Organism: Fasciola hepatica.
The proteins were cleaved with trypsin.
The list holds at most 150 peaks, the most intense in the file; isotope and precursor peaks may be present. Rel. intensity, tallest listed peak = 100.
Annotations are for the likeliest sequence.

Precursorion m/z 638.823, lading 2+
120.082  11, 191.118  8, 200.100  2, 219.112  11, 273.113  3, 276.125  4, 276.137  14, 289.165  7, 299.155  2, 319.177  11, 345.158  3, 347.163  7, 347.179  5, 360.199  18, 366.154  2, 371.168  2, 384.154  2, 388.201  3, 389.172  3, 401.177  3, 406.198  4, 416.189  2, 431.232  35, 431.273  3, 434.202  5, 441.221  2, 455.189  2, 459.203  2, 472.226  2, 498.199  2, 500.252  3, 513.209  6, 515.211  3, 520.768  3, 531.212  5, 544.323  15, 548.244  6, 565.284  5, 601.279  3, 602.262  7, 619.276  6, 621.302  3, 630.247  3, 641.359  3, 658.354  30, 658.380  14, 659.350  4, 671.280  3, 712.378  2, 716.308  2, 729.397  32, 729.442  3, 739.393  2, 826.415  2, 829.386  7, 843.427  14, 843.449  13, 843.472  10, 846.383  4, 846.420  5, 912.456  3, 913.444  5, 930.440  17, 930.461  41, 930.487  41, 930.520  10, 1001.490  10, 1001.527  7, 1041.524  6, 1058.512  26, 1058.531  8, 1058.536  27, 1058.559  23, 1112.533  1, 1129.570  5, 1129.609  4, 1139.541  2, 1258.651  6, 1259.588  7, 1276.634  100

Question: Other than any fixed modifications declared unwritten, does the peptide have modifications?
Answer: No, nothing to report.

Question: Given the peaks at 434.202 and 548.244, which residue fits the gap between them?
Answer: The spacing of 114.042 matches asparagine (N), whose residue mass is 114.043.

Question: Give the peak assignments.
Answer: 289.165 -> y_2, 360.199 -> y_3, 431.232 -> y_4, 544.323 -> y_5, 658.354 -> y_6, 729.397 -> y_7, 843.449 -> y_8, 930.487 -> y_9, 1001.527 -> y_10, 1058.536 -> y_11, 1129.570 -> y_12, 565.284 -> y_12^2, 219.112 -> b_2, 276.137 -> b_3, 434.202 -> b_5, 548.244 -> b_6, 619.276 -> b_7, 846.420 -> b_9, 712.378 -> y_7-NH3, 826.415 -> y_8-NH3, 912.456 -> y_9-H2O, 913.444 -> y_9-NH3, 1041.524 -> y_11-NH3, 520.768 -> y_11-H2O^2, 1112.533 -> y_12-NH3, 416.189 -> b_5-H2O, 531.212 -> b_6-NH3, 601.279 -> b_7-H2O, 602.262 -> b_7-NH3, 716.308 -> b_8-NH3, 829.386 -> b_9-NH3, 191.118 -> a_2, 1276.634 -> parent, 120.082 -> immonium F

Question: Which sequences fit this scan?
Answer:
1. FAGASNANIAANR - confident

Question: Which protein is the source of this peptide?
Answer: Alpha actinin sarcomeric (D915_005898, A0A4E0R869), residues 247 to 259.

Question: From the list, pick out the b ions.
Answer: b2, b3, b5, b6, b7 and b9.

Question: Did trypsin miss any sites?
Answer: No site was missed.

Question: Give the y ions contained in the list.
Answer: y2, y3, y4, y5, y6, y7, y8, y9, y10, y11 and y12.